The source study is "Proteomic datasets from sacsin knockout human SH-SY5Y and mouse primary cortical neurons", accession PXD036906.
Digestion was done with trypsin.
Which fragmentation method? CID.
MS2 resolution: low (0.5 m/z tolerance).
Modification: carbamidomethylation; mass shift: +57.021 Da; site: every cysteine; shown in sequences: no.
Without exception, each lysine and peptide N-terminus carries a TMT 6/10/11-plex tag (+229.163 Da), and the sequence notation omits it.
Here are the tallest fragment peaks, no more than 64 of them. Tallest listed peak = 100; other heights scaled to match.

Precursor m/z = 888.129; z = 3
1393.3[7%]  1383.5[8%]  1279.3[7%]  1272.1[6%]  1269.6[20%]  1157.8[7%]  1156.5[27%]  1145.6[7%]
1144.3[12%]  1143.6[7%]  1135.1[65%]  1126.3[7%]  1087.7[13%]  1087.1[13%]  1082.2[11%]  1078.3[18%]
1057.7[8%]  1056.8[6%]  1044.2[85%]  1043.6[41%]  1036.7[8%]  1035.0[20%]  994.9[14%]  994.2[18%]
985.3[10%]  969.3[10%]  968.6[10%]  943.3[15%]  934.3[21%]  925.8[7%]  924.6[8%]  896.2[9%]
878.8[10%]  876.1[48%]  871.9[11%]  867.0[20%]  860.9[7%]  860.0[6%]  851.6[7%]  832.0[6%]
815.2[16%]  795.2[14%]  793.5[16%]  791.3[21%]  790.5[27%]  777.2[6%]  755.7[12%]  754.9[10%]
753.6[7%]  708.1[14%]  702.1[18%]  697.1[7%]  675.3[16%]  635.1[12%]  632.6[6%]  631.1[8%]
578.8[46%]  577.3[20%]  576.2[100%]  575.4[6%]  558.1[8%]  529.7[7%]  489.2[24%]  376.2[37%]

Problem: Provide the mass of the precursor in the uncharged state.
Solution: Taking the proton mass 1.00728 off the m/z and then multiplying by 3 gives 2661.365 Da.

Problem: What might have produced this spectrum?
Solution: CQLALQNVLNDSDDGDVSLK
Match confidence: 99%
Could also be: none

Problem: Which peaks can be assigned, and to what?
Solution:
y1	376.2
y2	489.2
y3	576.2
y3 isotope	577.3
b8²⁺	578.8
y4	675.3
y11²⁺	697.1
b4	702.1
y12²⁺	753.6
b12²⁺	793.5
b5	815.2
y15²⁺	924.6
b6	943.3
b16-H2O²⁺	985.3
b16²⁺	994.2
b17-H2O²⁺	1035.0
b17²⁺	1044.2
b18²⁺	1087.7
b19-H2O²⁺	1135.1
b19²⁺	1144.3
b8	1156.5
b9	1269.6
b10	1383.5

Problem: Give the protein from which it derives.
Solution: Alpha-ketoglutarate-dependent dioxygenase FTO (Fto, Q8BGW1), residues 335 to 354.